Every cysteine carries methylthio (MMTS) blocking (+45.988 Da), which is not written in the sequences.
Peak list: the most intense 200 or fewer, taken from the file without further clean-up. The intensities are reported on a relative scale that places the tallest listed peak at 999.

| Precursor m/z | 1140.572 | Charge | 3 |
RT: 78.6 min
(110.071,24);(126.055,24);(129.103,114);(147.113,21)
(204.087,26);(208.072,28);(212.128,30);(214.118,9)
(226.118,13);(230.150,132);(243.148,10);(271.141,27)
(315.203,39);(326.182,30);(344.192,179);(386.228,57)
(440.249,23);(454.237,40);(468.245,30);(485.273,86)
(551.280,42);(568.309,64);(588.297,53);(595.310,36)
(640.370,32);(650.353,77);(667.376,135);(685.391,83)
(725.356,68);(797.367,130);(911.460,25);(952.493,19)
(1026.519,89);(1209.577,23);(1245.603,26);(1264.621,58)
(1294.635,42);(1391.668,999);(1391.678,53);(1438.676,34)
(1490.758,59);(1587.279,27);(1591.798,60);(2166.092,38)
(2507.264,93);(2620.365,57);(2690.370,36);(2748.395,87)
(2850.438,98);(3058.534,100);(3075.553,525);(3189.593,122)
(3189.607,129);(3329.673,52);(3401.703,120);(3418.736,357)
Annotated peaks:
* 147.113 = y1
* 315.203 = y3
* 588.297 = y6
* 725.356 = y7
* 952.493 = y9
* 1209.577 = y11
* 1438.676 = y13
* 2166.092 = y19
* 2507.264 = y22
* 2620.365 = y23
* 2850.438 = y25
* 230.150 = b2
* 344.192 = b3
* 129.103 = y1-H2O
* 3058.534 = y27-H2O
* 1587.279 = y28-NH3++
* 326.182 = b3-H2O
* 110.071 = immonium H
Assignment: TKNPETEIVEILHHLVQNN[Deamidated]QEQVHSDAPAK
Reliability: possible, 45%
Alternatives: TKNPETEIVEILHHLVQN[Deamidated]NQEQVHSDAPAK - possible, 40%; none of these - unlikely, 15%
The fragments leave the site open.
Neutral mass: 3418.694 Da

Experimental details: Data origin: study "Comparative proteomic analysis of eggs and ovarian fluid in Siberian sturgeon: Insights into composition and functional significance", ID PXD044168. Sampled organism(s): Acipenser baerii. Comparative proteomic study of eggs and ovarian fluid collected from the same five hormonally stimulated Siberian sturgeon females in the spawning season. The aim was to characterise the protein composition of both materials and identify differentially abundant proteins and their functions. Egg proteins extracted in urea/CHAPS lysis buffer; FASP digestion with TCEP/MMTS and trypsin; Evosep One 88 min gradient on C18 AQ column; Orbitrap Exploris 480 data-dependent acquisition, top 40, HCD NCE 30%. enzyme=trypsin. Mass spectrometer: Orbitrap Exploris 480.